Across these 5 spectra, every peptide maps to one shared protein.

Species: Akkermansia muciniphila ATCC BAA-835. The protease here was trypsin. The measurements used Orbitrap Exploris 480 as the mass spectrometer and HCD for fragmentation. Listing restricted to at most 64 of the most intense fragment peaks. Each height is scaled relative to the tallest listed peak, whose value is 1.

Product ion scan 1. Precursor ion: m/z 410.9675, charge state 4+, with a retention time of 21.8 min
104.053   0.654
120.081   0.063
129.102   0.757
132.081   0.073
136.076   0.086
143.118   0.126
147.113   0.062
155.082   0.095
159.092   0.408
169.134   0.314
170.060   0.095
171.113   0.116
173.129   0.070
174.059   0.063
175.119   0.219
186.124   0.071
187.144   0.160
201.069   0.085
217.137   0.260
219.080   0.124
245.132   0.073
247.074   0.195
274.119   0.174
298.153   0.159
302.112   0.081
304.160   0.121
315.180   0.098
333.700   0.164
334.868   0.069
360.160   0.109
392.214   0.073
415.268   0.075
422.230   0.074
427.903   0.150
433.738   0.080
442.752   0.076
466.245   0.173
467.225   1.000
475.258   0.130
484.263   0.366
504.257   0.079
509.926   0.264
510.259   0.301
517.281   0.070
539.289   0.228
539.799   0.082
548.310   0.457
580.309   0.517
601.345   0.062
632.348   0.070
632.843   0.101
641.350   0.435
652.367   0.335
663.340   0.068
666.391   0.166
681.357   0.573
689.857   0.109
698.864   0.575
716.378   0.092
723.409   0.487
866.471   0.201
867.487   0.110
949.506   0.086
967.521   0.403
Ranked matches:
1. IMDWKTGKTIYER | 99%
Peak labels:
104.053 imm. M
136.076 imm. Y
159.092 imm. W
175.119 y1
186.124 int(GK)
217.137 a2
219.080 int(MD-CO)
245.132 b2
247.074 int(MD)
274.119 int(DW-CO)
302.112 int(DW)
304.160 y2
315.180 int(WK)
360.160 b3
392.214 b10^3+
415.268 int(KTGK)
427.903 y10^3+
433.738 y7^2+
466.245 y11^3+
467.225 y3
475.258 y8-H2O^2+
484.263 y8^2+
509.926 y12^3+
510.259 y12^3+ iso1
539.799 y9-NH3^2+
548.310 y9^2+
580.309 y4
632.348 y10-H2O^2+
632.843 y10-NH3^2+
641.350 y10^2+
663.340 y5-H2O
681.357 y5
689.857 y11-H2O^2+
698.864 y11^2+
866.471 y7
949.506 y8-H2O
967.521 y8

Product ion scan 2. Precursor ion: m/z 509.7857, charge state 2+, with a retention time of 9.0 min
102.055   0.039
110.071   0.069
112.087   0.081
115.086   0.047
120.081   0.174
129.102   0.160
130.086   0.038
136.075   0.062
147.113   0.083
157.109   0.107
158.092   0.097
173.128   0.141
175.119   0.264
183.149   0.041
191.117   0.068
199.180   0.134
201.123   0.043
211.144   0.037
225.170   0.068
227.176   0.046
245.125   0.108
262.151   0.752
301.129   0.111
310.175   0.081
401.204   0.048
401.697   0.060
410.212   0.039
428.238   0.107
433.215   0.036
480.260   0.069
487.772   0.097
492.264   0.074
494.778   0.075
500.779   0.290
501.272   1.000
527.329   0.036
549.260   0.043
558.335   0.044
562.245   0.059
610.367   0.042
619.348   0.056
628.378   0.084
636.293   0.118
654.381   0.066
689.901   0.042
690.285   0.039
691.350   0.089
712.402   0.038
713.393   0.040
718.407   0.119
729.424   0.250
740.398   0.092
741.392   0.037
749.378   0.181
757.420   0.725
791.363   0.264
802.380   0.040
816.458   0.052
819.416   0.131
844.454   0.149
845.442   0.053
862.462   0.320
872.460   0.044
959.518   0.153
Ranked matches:
1. RLLSGTESR | 99%
Peak labels:
102.055 imm. E
112.087 imm. R-NH3
157.109 y1-H2O
158.092 y1-NH3
173.128 int(LS-CO)
175.119 y1
199.180 int(LL-CO)
201.123 int(LS)
227.176 int(LL)
245.125 y2-NH3
262.151 y2
500.779 prec-H2O^2+
501.272 prec-NH3^2+
527.329 b5
549.260 y5
610.367 b6-H2O
628.378 b6
636.293 y6
729.424 a7
740.398 b7-NH3
749.378 y7
757.420 b7
816.458 a8
844.454 b8
845.442 y8-NH3
862.462 y8

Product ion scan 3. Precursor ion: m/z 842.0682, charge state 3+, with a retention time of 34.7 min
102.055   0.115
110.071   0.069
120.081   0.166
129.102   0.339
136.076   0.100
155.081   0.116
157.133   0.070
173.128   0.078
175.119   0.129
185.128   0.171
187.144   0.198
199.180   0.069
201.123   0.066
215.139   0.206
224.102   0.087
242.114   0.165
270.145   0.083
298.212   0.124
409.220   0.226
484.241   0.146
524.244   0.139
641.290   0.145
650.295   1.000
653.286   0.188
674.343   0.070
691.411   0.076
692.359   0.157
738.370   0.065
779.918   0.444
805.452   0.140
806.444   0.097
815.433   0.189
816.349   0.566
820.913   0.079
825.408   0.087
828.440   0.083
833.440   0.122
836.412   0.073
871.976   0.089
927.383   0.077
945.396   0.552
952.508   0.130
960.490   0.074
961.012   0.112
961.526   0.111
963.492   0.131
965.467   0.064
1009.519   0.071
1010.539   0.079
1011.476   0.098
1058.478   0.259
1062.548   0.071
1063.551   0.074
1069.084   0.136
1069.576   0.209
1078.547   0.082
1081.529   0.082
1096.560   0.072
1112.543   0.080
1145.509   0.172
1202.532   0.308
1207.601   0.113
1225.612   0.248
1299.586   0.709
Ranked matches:
1. ITADKYLFGSEPGSLEYEDSFR | 99%
Peak labels:
102.055 imm. E
120.081 imm. F
136.076 imm. Y
155.081 int(PG)
173.128 int(SL-CO)
175.119 y1
187.144 a2
201.123 int(SL)
215.139 b2
224.102 int(PGS-H2O)
242.114 int(PGS)
409.220 y3
484.241 int(PGSLE)
524.244 y4
641.290 y11-H2O^2+
650.295 y11^2+
653.286 y5
674.343 b6-H2O
692.359 b6
805.452 b7
816.349 y6
927.383 y7-H2O
945.396 y7
952.508 b8
1009.519 b9
1058.478 y8
1078.547 b10-H2O
1096.560 b10
1145.509 y9
1202.532 y10
1207.601 b11-H2O
1225.612 b11
1299.586 y11

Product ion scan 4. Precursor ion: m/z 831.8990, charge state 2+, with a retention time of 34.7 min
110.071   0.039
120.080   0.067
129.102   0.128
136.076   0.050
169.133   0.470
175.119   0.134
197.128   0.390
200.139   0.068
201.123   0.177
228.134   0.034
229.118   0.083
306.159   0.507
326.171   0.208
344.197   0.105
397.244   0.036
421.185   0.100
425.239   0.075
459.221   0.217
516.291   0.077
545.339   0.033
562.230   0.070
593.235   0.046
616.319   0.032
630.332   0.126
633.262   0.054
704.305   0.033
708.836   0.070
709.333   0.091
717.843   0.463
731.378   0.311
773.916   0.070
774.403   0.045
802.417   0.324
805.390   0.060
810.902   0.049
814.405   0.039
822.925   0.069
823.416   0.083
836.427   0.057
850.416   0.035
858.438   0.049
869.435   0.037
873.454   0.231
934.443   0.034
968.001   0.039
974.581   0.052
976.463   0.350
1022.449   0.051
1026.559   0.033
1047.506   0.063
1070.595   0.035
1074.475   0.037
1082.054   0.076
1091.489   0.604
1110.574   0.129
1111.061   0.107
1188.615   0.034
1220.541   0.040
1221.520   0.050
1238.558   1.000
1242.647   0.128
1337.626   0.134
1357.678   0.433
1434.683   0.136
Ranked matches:
1. DLPVFDCAATNGNGIR | 99%
Peak labels:
120.080 imm. F
169.133 int(PV-CO)
175.119 y1
197.128 int(PV)
201.123 a2
229.118 b2
326.171 b3
344.197 int(PVF)
397.244 a4
425.239 b4
459.221 int(PVFD)
516.291 y5
562.230 int(PVFDC)
630.332 y6
708.836 y14-H2O^2+
709.333 y14-NH3^2+
717.843 y14^2+
731.378 y7
802.417 y8
873.454 y9
976.463 y10
1091.489 y11
1220.541 y12-H2O
1238.558 y12
1337.626 y13
1434.683 y14
Probably mixed in: SLMQRLELVGDDMR/2 at m/z 831.92, with y2 306.159, y3 421.185, y5 593.235, b5 616.319, y7 805.390, b11 1242.647, b12 1357.678

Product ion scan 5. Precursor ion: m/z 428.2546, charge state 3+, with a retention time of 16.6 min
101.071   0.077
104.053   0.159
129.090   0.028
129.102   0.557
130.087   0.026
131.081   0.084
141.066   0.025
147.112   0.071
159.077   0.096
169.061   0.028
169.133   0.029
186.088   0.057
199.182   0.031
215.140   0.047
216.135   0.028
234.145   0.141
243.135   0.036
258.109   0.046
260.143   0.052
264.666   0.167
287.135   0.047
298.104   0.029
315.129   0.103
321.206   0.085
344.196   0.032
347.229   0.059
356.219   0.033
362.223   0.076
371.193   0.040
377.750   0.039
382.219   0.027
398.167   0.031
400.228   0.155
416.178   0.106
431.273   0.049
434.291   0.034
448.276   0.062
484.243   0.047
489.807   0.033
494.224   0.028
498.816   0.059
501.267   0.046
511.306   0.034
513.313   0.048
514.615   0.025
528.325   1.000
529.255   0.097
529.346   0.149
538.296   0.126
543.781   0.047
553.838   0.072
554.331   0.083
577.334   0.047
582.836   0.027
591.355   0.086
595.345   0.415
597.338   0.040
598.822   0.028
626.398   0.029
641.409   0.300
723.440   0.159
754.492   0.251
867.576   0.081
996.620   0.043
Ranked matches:
1. TGQEIILPQRK | 99%
Peak labels:
101.071 imm. Q
129.102 y1-H2O
130.087 y1-NH3
131.081 a2
141.066 b2-H2O
147.112 y1
159.077 b2
186.088 int(GQ)
215.140 int(EI-CO)
243.135 int(EI)
258.109 int(QE)
264.666 y4^2+
287.135 b3
315.129 int(GQE)
321.206 y5^2+
356.219 int(EII)
371.193 int(QEI)
377.750 y6^2+
382.219 int(PQR)
398.167 b4-H2O
416.178 b4
431.273 y3
434.291 y7^2+
489.807 y8-H2O^2+
498.816 y8^2+
501.267 a5
528.325 y4
529.255 b5
553.838 y9-H2O^2+
554.331 y9-NH3^2+
582.836 y10-NH3^2+
591.355 y10^2+
641.409 y5
754.492 y6
867.576 y7
996.620 y8
Probably mixed in: MKFTISK/2 at m/z 427.74, with y2 234.145, b2 260.143, y3 347.229, y4 448.276, y5 595.345, y6 723.440

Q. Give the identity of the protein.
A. Vitamin B12-dependent ribonucleotide reductase (Amuc_1970, B2UNR7).

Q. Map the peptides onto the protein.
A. TGQEIILPQRK (14-24), IMDWKTGKTIYER (56-68), ITADKYLFGSEPGSLEYEDSFR (84-105), RLLSGTESR (795-803), DLPVFDCAATNGNGIR (846-861).

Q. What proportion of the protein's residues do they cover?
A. Coverage 6% (71/1180 residues).